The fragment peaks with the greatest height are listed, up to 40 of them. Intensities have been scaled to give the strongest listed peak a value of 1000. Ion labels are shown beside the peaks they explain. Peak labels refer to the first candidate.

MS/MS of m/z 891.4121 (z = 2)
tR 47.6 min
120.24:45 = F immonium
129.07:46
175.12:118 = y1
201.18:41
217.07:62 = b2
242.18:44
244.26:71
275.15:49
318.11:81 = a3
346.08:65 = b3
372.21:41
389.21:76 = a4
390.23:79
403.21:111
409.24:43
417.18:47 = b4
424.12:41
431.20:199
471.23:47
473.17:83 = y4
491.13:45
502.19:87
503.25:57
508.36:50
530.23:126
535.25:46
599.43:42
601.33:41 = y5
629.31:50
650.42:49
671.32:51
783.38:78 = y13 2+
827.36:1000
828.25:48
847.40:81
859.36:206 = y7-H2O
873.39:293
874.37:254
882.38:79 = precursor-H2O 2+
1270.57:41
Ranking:
1. SEEAVQNFM[Oxidation]EQQAVR [99%]
Mods: oxidation on M9
Source protein: Tail-associated protein (SPN3US_0124, G5DEL7)
Position in protein: 426-440
Protein's organism: Salmonella phage
Observed mass: 1780.810 Da
Order taken from the database: S1-E2, V5-E10, Q12-V14

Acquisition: Organism of origin: Salmonella phage SPN3US. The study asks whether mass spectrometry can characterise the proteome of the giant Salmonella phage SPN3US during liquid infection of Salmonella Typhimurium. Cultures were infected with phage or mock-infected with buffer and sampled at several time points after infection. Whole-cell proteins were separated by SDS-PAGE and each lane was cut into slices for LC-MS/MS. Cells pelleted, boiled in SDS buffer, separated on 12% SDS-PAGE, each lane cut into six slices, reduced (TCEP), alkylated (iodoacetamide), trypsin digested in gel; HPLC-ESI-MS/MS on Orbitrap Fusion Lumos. Conditions of this sample: material: cells; medium: M9CA medium with glucose. The peptides result from digestion with trypsin. The mass spectrometer was Orbitrap Fusion Lumos. Fragment tolerance: 0.5 m/z.